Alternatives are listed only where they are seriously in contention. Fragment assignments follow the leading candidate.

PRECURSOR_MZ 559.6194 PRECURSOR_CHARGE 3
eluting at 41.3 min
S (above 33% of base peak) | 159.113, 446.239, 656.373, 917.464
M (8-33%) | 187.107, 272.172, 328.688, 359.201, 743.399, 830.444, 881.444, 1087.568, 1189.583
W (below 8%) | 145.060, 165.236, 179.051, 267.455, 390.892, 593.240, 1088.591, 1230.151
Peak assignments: y(2) +PR = 272.172 | y(3) +S = 359.201 | y(4) +S = 446.239 | y(6) +PL = 656.373 | y(6)²⁺ = 328.688 | y(7) +S = 743.399 | y(9) +SS = 917.464 | y(11) +GL = 1087.568 | b(2) +SV = 187.107 | a(2) = 159.113 | internal SG = 145.060
Sequence: SVSGASTGLSSSPLSSPR
Estimated confidence: near certain, 99%
Alternatives: none close
Molecular formula: C68H117N21O28 | Precursor mass error: -0.8 ppm | Explained intensity: 77% | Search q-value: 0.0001 | Observed mass: 1675.836 Da | Residues whose order the peaks leave open: S1-V2, S3-T7, G8-L9, P13-L14, P17-R18

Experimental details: Species sampled: Rattus norvegicus. Enzymatic digestion was performed using trypsin. The fragmentation method was HCD, and the measurements were made on Orbitrap Exploris 480.